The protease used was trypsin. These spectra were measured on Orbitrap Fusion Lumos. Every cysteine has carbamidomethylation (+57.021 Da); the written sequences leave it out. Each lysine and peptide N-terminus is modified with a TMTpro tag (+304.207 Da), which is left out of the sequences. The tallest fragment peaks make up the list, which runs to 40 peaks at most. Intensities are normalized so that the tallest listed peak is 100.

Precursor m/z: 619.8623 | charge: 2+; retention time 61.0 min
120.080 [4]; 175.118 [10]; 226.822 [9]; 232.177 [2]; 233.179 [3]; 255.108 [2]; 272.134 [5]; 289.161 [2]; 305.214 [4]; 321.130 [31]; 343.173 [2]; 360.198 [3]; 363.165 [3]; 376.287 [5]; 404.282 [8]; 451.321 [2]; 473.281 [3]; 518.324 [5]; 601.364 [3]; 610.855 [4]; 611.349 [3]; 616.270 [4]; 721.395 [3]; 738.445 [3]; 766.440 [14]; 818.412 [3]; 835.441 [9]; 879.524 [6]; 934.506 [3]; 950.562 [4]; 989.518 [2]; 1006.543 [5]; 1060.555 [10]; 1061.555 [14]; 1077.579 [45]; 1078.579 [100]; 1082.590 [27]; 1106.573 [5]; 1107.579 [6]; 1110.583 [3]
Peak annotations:
b4	766.440
y1	175.118
y7	835.441
b1	404.282
b5	879.524
b2	518.324
y2-NH3	272.134
a1	376.287
tag ion	305.214
imm(F)	120.080
p-H2O²⁺	610.855
b6	950.562
p-NH3²⁺	611.349
y6	721.395
y3	360.198
y4	473.281
y7-NH3	818.412
b3-H2O	601.364
int NTF	363.165
a4	738.445
y2	289.161
y3-NH3	343.173
Putative IDs:
1. VNTFLANR 0.99
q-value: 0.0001; Precursor neutral mass: 1237.710 Da; Order not fixed by the main ion series: T3-F4